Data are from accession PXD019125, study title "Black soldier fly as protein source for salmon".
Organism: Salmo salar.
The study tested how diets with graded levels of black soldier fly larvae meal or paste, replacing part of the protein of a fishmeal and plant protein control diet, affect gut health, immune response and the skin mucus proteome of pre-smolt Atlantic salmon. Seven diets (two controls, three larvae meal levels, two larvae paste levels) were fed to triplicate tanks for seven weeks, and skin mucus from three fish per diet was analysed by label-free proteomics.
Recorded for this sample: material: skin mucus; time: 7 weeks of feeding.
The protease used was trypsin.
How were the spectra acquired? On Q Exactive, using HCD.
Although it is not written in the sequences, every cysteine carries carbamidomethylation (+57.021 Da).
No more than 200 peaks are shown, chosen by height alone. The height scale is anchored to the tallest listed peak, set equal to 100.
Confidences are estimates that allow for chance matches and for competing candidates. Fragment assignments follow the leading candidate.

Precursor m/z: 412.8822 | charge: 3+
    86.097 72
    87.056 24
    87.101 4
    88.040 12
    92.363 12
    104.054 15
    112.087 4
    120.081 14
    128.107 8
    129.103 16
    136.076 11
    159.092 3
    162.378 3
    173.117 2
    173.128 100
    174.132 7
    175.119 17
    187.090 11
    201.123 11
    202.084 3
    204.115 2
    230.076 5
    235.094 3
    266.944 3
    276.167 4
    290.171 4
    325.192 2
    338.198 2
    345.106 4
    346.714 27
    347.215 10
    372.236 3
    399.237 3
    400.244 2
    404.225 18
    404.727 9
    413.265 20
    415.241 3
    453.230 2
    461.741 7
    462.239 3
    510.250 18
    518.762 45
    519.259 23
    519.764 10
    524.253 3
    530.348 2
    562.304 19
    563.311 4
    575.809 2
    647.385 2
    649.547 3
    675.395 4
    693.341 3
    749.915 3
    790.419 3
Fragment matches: 175.119 [y1 +R], 276.167 [y2 +T], 290.171 [y4++ +FR], 346.714 [y5++ +I], 404.225 [y6++ +D], 461.741 [y7++ +D], 518.762 [y8++ +N], 201.123 [b2 +SL], 415.241 [y3-NH3], 562.304 [y4-NH3], 675.395 [y5-NH3], 338.198 [y5-NH3++], 790.419 [y6-NH3], 453.230 [y7-NH3++], 510.250 [y8-NH3++], 173.128 [a2], 202.084 [internal ND-CO], 230.076 [internal ND], 345.106 [internal NDD], 86.097 [imm L/I], 87.056 [imm N], 88.040 [imm D], 112.087 [imm R-NH3], 120.081 [imm F], 87.101 [imm L/I isotope], 174.132 [a2 isotope], 347.215 [y5++ isotope], 404.727 [y6++ isotope], 462.239 [y7++ isotope], 519.259 [y8++ isotope], 519.764 [y8++ 2nd isotope], 563.311 [y4-NH3 isotope]
Suggested sequence: SLNDDIFRTR (prob. 0.99)
Modifications: none; Molecular formula: C52H85N17O18; Explained intensity: 78%; Bonds covered: 7 of 9; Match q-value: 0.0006; Order not fixed by the main ion series: S1-L2, F7-R8